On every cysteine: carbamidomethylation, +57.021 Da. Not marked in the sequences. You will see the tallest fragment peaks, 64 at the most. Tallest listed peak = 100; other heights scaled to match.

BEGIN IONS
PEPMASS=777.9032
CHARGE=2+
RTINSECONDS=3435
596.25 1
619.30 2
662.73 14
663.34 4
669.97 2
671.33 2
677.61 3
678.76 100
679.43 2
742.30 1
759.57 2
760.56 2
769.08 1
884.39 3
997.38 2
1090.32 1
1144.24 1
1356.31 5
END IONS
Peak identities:
678.76 → y12²⁺
884.39 → y8
669.97 → y12-H2O²⁺
671.33 → b6
596.25 → y6
Hits:
- VVPDFICQGGDITK[Label:13C(6)], 90%
Elemental formula: C62[13C]6H109N17O22S
Calculated mass: 1553.7855 Da
Mass error: +4.1 ppm
Backbone bonds with an ion: 3 of 13
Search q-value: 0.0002
Measured neutral mass: 1553.792 Da

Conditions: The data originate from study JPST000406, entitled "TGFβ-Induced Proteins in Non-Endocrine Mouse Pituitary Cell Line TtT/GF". Derived from Mus musculus. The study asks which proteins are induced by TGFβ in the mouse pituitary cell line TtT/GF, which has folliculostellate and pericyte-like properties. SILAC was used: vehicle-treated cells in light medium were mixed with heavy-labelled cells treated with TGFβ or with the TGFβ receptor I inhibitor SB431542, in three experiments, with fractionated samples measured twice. Sample conditions: strain: TtT/GF; material: cultured cells; silac mix: vehicle (light) and SB431542 TGFβ receptor I inhibitor (heavy); fraction: fraction 2. enzyme=trypsin. MS instrument: LTQ Orbitrap. MS2 resolution: low (0.5 m/z tolerance).